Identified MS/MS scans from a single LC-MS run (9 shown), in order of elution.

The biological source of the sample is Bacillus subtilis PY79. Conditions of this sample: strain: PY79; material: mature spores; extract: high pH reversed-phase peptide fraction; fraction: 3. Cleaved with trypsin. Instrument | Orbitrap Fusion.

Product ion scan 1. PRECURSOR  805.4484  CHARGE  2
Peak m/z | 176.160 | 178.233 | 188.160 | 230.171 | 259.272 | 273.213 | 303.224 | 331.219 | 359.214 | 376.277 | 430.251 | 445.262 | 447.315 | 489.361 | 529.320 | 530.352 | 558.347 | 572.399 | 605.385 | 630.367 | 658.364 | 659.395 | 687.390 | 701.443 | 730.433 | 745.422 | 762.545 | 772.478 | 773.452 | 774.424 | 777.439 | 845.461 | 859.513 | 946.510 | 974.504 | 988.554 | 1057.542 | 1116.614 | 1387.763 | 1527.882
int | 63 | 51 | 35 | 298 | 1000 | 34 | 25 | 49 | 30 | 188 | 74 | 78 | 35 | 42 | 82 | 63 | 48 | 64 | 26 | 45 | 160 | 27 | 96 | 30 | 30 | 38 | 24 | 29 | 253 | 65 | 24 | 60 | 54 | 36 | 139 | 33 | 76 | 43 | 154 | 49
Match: [TMT6plex]-TNLESAEM[Oxidation]IK[TMT6plex]
Est. probability: 0.99
PTMs: a TMT 6/10/11-plex tag on the N-terminus, oxidation on M8 and a TMT 6/10/11-plex tag on K10 | Molecular formula: C63[13C]8H122N14[15N]2O23S | Calculated mass: 1608.8799 Da | Measured neutral mass: 1608.882 Da | Order taken from the database: none
Annotated peaks: 230.17 whole tag, 303.22 a1, 331.22 b1, 376.28 y1, 445.26 b2, 489.36 y2, 530.35 a3, 558.35 b3, 572.40 y3-CH4SO, 659.40 a4, 687.39 b4, 701.44 y4-CH4SO, 772.48 y5-CH4SO, 773.45 precursor-CH4SO^2, 774.42 b5, 845.46 b6, 859.51 y6-CH4SO, 946.51 a7, 974.50 b7, 988.55 y7-CH4SO, 1057.54 b8-CH4SO

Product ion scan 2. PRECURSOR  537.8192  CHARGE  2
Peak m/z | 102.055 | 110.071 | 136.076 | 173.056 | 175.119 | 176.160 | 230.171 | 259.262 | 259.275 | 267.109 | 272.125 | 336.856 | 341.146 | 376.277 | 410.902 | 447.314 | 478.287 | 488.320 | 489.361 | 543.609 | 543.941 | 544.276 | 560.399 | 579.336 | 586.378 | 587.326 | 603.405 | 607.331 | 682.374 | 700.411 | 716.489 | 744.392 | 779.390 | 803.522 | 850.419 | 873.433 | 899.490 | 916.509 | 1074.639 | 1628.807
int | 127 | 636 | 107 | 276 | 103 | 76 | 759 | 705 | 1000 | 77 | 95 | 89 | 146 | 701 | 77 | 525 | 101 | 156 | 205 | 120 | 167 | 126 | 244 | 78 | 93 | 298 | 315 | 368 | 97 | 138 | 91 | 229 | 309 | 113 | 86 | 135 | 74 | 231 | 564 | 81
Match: [TMT6plex]-LEDIISR
Est. probability: 0.85
Close rivals: something else, probability 0.15
PTMs: a TMT 6/10/11-plex tag on the N-terminus | Molecular formula: C44[13C]4H84N11[15N]O15 | Calculated mass: 1073.6284 Da | Measured neutral mass: 1073.624 Da | Order taken from the database: L1-D3, I5-S6
Annotated peaks: 102.06 imm(E), 175.12 y1, 230.17 whole tag, 488.32 y4, 587.33 b3, 700.41 b4, 1074.64 precursor

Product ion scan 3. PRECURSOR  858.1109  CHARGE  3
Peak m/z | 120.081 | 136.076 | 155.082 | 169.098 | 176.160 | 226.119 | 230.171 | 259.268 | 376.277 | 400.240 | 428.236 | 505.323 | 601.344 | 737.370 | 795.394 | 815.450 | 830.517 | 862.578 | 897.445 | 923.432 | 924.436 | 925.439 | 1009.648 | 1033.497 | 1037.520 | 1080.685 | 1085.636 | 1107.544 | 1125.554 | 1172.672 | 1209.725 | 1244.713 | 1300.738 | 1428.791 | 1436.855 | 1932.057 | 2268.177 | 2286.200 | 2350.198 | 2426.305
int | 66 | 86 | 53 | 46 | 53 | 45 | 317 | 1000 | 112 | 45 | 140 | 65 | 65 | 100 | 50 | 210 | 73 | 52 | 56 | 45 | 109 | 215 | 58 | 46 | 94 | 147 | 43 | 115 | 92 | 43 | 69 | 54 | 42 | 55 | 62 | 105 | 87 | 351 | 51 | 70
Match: [TMT6plex]-M[Oxidation]DM[Oxidation]PEAAENLEAFK[TMT6plex]EK[TMT6plex]
Est. probability: 0.90
PTMs: a TMT 6/10/11-plex tag on the N-terminus, oxidation on M1, oxidation on M3, a TMT 6/10/11-plex tag on K14 and a TMT 6/10/11-plex tag on K16 | Molecular formula: C103[13C]12H185N22[15N]3O36S2 | Calculated mass: 2571.3169 Da | Measured neutral mass: 2571.311 Da | Order taken from the database: M1-E8, N9-L10
Annotated peaks: 120.08 imm(F), 230.17 whole tag, 376.28 y1, 428.24 b2-CH4SO, 505.32 y2, 862.58 y3, 1009.65 y4, 1080.69 y5, 1209.73 y6, 1436.86 y8

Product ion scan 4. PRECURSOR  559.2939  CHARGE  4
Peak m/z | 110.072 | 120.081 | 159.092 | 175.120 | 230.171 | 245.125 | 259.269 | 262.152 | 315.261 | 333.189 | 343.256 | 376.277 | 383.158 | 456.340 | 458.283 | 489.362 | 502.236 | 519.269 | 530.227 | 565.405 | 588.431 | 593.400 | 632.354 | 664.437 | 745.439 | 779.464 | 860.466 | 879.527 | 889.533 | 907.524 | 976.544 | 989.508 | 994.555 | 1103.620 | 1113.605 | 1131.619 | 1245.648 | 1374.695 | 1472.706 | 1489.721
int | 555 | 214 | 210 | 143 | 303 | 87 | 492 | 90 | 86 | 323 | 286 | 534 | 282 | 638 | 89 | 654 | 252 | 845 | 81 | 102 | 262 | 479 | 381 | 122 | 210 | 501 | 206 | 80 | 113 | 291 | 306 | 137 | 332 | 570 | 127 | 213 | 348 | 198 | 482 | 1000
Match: [TMT6plex]-IIHADQSHNEDLLWASR
Est. probability: 0.99
PTMs: a TMT 6/10/11-plex tag on the N-terminus | Molecular formula: C95[13C]4H153N28[15N]O30 | Calculated mass: 2233.1443 Da | Measured neutral mass: 2233.146 Da | Order taken from the database: none
Annotated peaks: 110.07 imm(H), 159.09 imm(W), 175.12 y1, 230.17 whole tag, 245.13 y2-NH3, 262.15 y2, 315.26 a1, 333.19 y3, 343.26 b1, 456.34 b2, 519.27 y4, 565.41 a3, 593.40 b3, 632.35 y5, 664.44 b4, 745.44 y6, 779.46 b5, 860.47 y7, 879.53 a6, 907.52 b6, 976.54 b7-H2O, 989.51 y8, 994.56 b7, 1103.62 a8, 1113.61 b8-H2O, 1131.62 b8, 1245.65 b9, 1374.70 b10, 1472.71 b11-NH3, 1489.72 b11

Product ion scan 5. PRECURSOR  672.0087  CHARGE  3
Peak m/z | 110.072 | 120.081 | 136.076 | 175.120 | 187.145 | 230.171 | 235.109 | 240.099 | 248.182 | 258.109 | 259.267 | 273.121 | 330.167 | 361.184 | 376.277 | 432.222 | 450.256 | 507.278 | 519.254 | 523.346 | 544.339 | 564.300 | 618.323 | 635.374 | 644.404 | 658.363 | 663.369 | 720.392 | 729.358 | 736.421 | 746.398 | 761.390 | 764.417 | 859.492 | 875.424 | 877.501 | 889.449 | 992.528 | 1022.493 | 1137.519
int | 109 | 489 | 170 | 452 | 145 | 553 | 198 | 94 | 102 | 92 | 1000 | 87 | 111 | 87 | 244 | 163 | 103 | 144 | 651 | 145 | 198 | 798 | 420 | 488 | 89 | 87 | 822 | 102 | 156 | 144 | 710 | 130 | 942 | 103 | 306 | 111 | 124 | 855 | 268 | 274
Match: [TMT6plex]-GYGGVTIDFEQVSAADR
Est. probability: 0.99
PTMs: a TMT 6/10/11-plex tag on the N-terminus | Molecular formula: C85[13C]4H137N22[15N]O30 | Calculated mass: 2013.0006 Da | Measured neutral mass: 2013.004 Da | Order taken from the database: G1-Y2, E10-Q11, A15-D16
Annotated peaks: 120.08 imm(F), 136.08 imm(Y), 175.12 y1, 230.17 whole tag, 240.10 int. EQ-H2O, 258.11 int. EQ, 273.12 y2-NH3, 330.17 int. TID, 361.18 y3, 432.22 y4, 450.26 b2, 507.28 b3, 519.25 y5, 564.30 b4, 618.32 y6, 635.37 a5, 663.37 b5, 729.36 y7-NH3, 736.42 a6, 764.42 b6, 859.49 b7-H2O, 875.42 y8, 877.50 b7, 992.53 b8, 1022.49 y9, 1137.52 y10

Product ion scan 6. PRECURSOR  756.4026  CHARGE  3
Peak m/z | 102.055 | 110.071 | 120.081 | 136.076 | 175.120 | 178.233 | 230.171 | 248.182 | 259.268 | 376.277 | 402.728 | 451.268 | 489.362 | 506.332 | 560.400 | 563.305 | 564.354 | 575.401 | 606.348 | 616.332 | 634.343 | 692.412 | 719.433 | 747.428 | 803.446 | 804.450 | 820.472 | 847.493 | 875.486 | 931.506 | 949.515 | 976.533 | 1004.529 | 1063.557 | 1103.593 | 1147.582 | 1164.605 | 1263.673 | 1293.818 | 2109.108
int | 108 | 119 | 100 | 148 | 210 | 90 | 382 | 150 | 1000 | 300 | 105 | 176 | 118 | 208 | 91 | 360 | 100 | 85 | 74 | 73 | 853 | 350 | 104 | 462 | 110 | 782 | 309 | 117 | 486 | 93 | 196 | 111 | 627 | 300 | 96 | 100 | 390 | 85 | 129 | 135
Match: [TMT6plex]-GFEALGAEVTNEQGAIYLR
Est. probability: 0.99
PTMs: a TMT 6/10/11-plex tag on the N-terminus | Molecular formula: C98[13C]4H160N25[15N]O32 | Calculated mass: 2266.1797 Da | Measured neutral mass: 2266.186 Da | Order taken from the database: G1-E3, G14-A15, Y17-L18
Annotated peaks: 102.06 imm(E), 120.08 imm(F), 136.08 imm(Y), 175.12 y1, 230.17 whole tag, 451.27 y3, 563.31 b3, 564.35 y4, 606.35 a4, 616.33 b4-H2O, 634.34 b4, 692.41 y6, 719.43 a5, 747.43 b5, 803.45 y7-NH3, 804.45 b6, 820.47 y7, 847.49 a7, 875.49 b7, 931.51 y8-H2O, 949.52 y8, 976.53 a8, 1004.53 b8, 1063.56 y9, 1103.59 b9, 1147.58 y10-NH3, 1164.61 y10, 1263.67 y11

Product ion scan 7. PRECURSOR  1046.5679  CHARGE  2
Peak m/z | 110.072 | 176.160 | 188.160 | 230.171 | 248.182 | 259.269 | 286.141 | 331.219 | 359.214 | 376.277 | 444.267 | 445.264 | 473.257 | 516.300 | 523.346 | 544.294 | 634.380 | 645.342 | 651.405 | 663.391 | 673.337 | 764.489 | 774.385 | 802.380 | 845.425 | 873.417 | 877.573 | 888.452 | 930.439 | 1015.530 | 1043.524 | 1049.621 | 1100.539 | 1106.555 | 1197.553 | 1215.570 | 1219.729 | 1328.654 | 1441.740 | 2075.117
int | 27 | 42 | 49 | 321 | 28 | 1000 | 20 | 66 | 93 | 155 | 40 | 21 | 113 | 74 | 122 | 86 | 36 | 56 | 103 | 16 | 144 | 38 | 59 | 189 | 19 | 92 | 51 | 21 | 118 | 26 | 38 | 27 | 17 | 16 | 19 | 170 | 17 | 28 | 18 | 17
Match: [TMT6plex]-ENAEEAGLGDLIQFK[TMT6plex]
Est. probability: 0.99
PTMs: a TMT 6/10/11-plex tag on the N-terminus and a TMT 6/10/11-plex tag on K15 | Molecular formula: C87[13C]8H152N20[15N]2O30 | Calculated mass: 2091.1254 Da | Measured neutral mass: 2091.121 Da | Order taken from the database: none
Annotated peaks: 230.17 whole tag, 286.14 int. LGD, 331.22 a1, 359.21 b1, 376.28 y1, 445.26 a2, 473.26 b2, 516.30 a3, 523.35 y2, 544.29 b3, 634.38 y3-NH3, 645.34 a4, 651.41 y3, 673.34 b4, 764.49 y4, 774.39 a5, 802.38 b5, 845.43 a6, 873.42 b6, 877.57 y5, 930.44 b7, 1015.53 a8, 1043.52 b8, 1049.62 y7, 1100.54 b9, 1197.55 b10-H2O, 1215.57 b10, 1219.73 y9, 1328.65 b11, 1441.74 b12

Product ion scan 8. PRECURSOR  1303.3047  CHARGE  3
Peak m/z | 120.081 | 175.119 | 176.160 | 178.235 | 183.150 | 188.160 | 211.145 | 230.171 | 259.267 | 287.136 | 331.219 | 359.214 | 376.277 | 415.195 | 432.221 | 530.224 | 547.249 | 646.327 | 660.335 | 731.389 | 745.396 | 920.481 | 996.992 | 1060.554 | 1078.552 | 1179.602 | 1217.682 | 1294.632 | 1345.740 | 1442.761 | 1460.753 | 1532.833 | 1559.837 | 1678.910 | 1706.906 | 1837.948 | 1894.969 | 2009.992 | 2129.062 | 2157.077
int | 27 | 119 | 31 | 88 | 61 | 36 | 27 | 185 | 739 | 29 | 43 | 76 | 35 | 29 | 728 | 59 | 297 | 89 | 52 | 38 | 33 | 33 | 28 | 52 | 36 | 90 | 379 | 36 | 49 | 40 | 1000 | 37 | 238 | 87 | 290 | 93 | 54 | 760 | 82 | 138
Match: [TMT6plex]-ETGEVK[TMT6plex]DQDVFMGDFPIM[Oxidation]TDTGTFIINGAER
Est. probability: 0.90
PTMs: a TMT 6/10/11-plex tag on the N-terminus, a TMT 6/10/11-plex tag on K6 and oxidation on M18 | Molecular formula: C165[13C]8H269N39[15N]2O57S2 | Calculated mass: 3906.9062 Da | Measured neutral mass: 3906.892 Da | Order taken from the database: T2-E4, K6-D7, D9-V10, P16-N27, G28-E30
Annotated peaks: 120.08 imm(F), 175.12 y1, 183.15 int. PI-CO, 211.15 int. PI, 230.17 whole tag, 287.14 y2-NH3, 331.22 a1, 359.21 b1, 415.20 y4-NH3, 432.22 y4, 646.33 b4, 745.40 b5, 996.99 b14-NH3^2, 1060.55 y10-NH3, 1217.68 b7, 1345.74 b8, 1442.76 b9-H2O, 1559.84 b10, 1678.91 a11, 1706.91 b11, 1837.95 b12, 1894.97 b13, 2009.99 b14, 2129.06 a15, 2157.08 b15

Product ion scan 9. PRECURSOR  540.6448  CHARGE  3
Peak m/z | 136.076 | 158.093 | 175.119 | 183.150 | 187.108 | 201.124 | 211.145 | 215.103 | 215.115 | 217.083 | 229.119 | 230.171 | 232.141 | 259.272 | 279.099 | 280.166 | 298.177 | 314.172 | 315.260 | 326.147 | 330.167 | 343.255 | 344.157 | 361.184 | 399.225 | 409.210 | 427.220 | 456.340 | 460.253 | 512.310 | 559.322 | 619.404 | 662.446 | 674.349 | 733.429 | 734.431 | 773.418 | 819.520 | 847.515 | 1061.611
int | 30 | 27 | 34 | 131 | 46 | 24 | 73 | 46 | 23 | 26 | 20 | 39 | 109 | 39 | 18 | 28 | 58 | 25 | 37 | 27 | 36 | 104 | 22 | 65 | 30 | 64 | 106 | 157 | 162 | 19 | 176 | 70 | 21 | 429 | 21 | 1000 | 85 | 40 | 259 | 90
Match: [TMT6plex]-IIYDLVDVVEGR
Est. probability: 0.99
PTMs: a TMT 6/10/11-plex tag on the N-terminus | Molecular formula: C71[13C]4H123N16[15N]O22 | Calculated mass: 1618.9133 Da | Measured neutral mass: 1618.913 Da | Order taken from the database: none
Annotated peaks: 136.08 imm(Y), 158.09 y1-NH3, 175.12 y1, 187.11 int. VD-CO, 201.12 int. DL-CO, 215.10 int. VD, 215.12 y2-NH3, 229.12 int. DL, 230.17 whole tag, 232.14 y2, 279.10 int. YD, 280.17 y5^2, 314.17 int. VDV, 315.26 a1, 343.26 b1, 344.16 y3-NH3, 361.18 y3, 456.34 b2, 460.25 y4, 559.32 y5, 619.40 b3, 674.35 y6, 734.43 b4, 773.42 y7, 819.52 a5, 847.52 b5, 1061.61 b7